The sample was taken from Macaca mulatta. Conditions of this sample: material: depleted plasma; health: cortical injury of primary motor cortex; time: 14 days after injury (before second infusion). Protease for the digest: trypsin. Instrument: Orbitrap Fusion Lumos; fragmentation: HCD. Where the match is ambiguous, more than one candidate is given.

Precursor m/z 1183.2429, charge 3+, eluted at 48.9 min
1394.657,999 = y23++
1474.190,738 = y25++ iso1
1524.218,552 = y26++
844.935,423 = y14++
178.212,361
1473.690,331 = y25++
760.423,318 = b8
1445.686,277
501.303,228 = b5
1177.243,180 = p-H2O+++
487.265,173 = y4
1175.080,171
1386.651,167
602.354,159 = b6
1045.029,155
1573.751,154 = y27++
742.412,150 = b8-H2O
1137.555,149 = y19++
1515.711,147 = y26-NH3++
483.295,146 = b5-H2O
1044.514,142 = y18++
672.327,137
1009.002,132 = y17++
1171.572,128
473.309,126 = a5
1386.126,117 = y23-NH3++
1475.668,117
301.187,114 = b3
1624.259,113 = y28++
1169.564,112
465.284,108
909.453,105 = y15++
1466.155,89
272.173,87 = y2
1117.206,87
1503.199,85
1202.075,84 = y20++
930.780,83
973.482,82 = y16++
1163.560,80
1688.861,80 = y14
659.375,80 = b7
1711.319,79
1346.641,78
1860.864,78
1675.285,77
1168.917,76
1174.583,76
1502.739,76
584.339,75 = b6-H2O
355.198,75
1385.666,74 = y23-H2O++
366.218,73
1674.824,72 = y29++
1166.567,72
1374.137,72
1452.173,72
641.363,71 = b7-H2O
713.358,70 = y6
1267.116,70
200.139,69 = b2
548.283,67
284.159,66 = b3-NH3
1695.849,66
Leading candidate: KATTVTGTPC[Carbamidomethyl]QEWAAQEPHSHRIFTPETNPR (98%)
Formula: C153H235N47O49S
Calculated monoisotopic mass: 3546.7062 Da
Intensity explained: 67%
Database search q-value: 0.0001
Protein: Plasminogen (PLG, P12545)
Species: Macaca mulatta
Measured neutral mass: 3546.707 Da
Residues whose order the peaks leave open: K1-A2, P9-Q11, P18-T25, P26-E27, T28-N29, P30-R31